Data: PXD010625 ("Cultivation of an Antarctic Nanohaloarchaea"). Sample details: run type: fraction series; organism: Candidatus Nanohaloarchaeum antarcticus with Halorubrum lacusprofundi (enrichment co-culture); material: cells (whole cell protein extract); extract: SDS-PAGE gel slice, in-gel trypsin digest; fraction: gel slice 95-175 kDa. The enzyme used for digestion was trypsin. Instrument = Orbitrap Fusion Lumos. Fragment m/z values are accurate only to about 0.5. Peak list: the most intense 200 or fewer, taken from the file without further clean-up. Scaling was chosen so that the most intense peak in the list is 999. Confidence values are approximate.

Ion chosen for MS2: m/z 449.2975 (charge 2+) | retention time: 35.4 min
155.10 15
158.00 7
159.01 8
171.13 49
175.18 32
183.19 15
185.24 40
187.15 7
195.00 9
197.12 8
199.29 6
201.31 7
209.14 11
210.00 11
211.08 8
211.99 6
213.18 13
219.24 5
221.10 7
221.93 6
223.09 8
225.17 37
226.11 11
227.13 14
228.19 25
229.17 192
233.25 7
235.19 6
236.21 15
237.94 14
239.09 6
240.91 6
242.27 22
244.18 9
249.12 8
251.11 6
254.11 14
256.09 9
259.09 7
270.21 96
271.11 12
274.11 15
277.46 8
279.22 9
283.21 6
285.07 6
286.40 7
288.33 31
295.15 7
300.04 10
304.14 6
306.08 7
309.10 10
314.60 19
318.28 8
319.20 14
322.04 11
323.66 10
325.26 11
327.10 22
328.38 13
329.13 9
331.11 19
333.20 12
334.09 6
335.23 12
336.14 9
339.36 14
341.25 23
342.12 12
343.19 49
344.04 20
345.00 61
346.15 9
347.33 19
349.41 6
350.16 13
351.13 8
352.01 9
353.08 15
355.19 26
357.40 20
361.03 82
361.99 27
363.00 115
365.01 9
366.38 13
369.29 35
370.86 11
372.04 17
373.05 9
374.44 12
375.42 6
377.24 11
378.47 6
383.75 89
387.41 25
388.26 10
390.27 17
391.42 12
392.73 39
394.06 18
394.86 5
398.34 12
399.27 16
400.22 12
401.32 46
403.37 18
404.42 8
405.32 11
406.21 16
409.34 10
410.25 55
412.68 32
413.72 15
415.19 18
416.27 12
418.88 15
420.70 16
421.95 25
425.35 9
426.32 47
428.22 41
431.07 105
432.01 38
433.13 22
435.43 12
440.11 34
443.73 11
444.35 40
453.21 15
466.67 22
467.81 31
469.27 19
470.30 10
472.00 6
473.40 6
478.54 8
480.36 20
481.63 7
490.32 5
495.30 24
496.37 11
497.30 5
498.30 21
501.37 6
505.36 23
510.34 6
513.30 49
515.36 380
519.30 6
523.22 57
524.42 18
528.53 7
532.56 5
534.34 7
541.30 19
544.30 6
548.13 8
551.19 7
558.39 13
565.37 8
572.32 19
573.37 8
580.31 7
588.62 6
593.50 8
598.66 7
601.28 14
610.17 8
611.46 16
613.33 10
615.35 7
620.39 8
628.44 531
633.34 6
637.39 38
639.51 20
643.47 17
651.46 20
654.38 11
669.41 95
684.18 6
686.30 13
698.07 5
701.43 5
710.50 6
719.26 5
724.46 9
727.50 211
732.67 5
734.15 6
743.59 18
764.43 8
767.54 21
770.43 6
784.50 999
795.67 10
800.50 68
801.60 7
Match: IGVINILR
How sure: 0.99
Elemental formula: C41H76N12O10
Calculated mass: 896.5807 Da
Error: -0.3 ppm
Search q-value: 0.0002
Fragment ions: b2 171.13; y1 175.18; a3 242.27; b3 270.21; y2 288.33; y3 401.32; b5-NH3 480.36; y4-NH3 498.30; y4 515.36; y5 628.44; y6 727.50; y7-NH3 767.54; y7 784.50